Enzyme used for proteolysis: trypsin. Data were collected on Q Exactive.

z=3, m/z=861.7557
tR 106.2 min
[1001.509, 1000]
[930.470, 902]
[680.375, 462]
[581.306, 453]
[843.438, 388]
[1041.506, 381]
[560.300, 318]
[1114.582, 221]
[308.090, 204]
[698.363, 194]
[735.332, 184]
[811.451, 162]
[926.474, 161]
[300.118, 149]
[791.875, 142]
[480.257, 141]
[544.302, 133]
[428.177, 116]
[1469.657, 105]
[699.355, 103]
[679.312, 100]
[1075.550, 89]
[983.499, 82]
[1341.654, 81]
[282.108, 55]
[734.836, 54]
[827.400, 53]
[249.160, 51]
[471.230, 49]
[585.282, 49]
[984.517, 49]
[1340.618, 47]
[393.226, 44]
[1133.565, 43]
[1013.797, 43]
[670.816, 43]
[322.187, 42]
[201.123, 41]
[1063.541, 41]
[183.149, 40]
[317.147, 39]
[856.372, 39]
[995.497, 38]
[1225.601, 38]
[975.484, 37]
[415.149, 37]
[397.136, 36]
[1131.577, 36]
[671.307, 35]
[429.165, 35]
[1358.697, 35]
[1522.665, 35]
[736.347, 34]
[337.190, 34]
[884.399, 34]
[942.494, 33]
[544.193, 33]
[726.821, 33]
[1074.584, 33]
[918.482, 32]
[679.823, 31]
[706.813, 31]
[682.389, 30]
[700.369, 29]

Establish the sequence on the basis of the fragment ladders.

Precursor: m/z 861.7557; charge: 3+; neutral mass: 2582.245 Da.

With water plus a proton (19.018) as the starting point, the y ladder from the C-terminus reads:
y2 322.187: +303.169 = a gap (could be F + R, in either order)
y3 393.226: +71.039 = A
y4 480.257: +87.031 = S
y5 581.306: +101.049 = T
y6 680.375: +99.069 = V
y7 843.438: +163.063 = Y
y8 930.470: +87.032 = S
y9 1001.509: +71.039 = A
y10 1114.582: +113.073 = L/I
Whole peptide (MH+) minus the last y ion: 1468.67 = a gap, left open

b ions: N-terminus first, starting mass one proton (1.007):
b ion 471.230: +470.223 = a gap, left open
b ion 585.282: +114.052 = N
b ion 698.363: +113.081 = L/I
b ion 811.451: +113.088 = L/I
b ion 926.474: +115.023 = D
b ion 1041.506: +115.032 = D
b ion 1225.601: +184.095 = a gap (could be P + S, in either order)
b ion 1340.618: +115.017 = D
b ion 1469.657: +129.039 = tentatively E

That gives <470.223>NLLDD<184.095>D<129.039>LASYVTSA<303.169>; these steps do not settle the rest. Read L as L or I.

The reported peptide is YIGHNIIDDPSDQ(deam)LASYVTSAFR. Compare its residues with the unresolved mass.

YIGH weighs 470.228, for the gap of 470.223.
PS weighs 184.085, for the gap of 184.095.
Q(deam) weighs 129.043, for the gap of 129.039.
FR weighs 303.170, for the gap of 303.169.
The whole peptide comes to 2582.229 Da, against 2582.245 measured.

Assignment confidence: 0.95
Matched peaks:
ion	m/z
y9	1001.509
y8	930.470
y6	680.375
y5	581.306
y7	843.438
b9	1041.506
y10	1114.582
b6	698.363
b13^2	735.332
b7	811.451
b8	926.474
int(DPS)	300.118
b14^2	791.875
y4	480.257
b13	1469.657
y9-18	983.499
int(DPS-18)	282.108
b15^2	827.400
a2	249.160
b4	471.230
b5	585.282
b12	1340.618
y3	393.226
b12^2	670.816
y2	322.187
int(VT)	201.123
b11	1225.601
int(DDPS)	415.149
int(PSDQ(deam))	429.165
b13-17^2	726.821